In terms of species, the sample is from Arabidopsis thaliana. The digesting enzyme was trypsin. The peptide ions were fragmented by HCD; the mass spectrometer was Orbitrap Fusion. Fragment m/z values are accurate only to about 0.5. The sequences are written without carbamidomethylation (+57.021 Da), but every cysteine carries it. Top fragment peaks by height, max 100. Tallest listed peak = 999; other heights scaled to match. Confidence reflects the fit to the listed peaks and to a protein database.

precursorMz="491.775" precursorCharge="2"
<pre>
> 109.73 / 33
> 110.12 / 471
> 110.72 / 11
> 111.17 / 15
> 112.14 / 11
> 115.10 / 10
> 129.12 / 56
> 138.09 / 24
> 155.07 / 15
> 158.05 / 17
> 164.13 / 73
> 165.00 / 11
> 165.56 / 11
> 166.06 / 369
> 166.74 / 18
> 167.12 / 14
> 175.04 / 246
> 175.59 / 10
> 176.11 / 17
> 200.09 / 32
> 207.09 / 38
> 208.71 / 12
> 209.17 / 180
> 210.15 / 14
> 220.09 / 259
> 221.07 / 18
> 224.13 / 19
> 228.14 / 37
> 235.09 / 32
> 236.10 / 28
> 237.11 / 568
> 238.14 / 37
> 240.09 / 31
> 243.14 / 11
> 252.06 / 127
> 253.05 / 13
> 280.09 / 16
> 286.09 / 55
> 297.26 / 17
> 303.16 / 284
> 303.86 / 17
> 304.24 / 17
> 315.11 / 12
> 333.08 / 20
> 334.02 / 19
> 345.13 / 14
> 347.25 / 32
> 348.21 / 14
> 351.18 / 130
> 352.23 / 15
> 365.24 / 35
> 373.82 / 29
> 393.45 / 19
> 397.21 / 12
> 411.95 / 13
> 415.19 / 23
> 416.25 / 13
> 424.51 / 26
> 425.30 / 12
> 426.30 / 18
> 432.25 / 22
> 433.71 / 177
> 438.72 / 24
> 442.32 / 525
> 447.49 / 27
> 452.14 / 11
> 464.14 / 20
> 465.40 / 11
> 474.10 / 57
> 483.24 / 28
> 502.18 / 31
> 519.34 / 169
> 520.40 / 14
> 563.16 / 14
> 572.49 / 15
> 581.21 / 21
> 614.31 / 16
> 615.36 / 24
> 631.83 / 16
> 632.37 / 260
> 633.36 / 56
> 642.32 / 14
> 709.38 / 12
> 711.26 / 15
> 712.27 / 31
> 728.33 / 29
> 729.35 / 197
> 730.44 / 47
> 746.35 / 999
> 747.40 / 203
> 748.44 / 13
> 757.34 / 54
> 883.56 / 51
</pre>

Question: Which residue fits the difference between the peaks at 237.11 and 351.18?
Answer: A gap of 114.07 fits asparagine (N), residue mass 114.04.

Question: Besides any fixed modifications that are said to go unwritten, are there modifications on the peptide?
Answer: No, none.

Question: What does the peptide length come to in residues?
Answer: Length: 8 residues.

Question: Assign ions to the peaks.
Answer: 746.35 y6 | 237.11 b2 | 442.32 y7++ | 110.12 imm H | 303.16 y2 | 632.37 y5 | 220.09 b2-NH3 | 175.04 y1 | 747.40 y6 13C | 729.35 y6-NH3 | 209.17 a2 | 433.71 y7-H2O++ or y7-NH3++ | 519.34 y4 | 351.18 b3 | 633.36 y5 13C | 286.09 y2-NH3 | 883.56 y7 | 730.44 y6-NH3 13C | 502.18 y4-NH3 | 728.33 y6-H2O | 373.82 y6++ | 615.36 y5-NH3 | 415.19 y3-NH3 | 432.25 y3 | 333.08 b3-H2O | 352.23 b3 13C | 520.40 y4 13C

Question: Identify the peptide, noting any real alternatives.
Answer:
  VHNLSEKR: secure, 99%

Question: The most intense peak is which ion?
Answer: Assignment for m/z 746.35: y6, i.e. the last 6 residues (NLSEKR), charge 1+.

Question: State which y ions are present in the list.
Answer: y1, y2, y3, y4, y5, y6 and y7.

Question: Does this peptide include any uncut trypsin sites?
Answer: Uncut after K7; total 1.

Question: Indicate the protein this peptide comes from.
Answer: Transcription factor SPATULA (SPT, Q9FUA4), residues 201 to 208 (not unique: other genes encoding it, 3).